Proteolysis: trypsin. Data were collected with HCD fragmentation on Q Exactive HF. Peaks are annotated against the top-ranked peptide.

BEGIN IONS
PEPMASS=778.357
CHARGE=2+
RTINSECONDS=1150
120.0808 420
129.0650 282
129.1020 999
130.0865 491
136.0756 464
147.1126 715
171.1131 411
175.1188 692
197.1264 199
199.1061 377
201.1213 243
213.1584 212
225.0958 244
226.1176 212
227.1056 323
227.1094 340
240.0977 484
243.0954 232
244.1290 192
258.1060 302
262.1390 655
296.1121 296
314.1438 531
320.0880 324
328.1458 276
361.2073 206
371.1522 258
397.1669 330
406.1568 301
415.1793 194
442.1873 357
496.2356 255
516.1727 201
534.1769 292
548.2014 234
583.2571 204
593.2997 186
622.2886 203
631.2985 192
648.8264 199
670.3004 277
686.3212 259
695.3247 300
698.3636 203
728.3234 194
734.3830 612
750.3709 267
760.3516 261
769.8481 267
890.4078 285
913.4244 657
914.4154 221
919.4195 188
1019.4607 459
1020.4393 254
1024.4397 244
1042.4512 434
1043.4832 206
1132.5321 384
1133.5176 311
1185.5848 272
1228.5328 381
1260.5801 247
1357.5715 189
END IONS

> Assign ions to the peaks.
227.1094 → y2+ +HA
314.1438 → y3+ +S
1042.4512 → y9+
199.1061 → b2+ +TP
328.1458 → b3+ +E
415.1793 → b4+ +S
1024.4397 → y9-H2O+
670.3004 → y12-H2O++
397.1669 → b4-H2O+
496.2356 → b5-H2O+
171.1131 → a2+

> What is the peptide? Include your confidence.
TPESVEGWDQISHA
Reliability: secure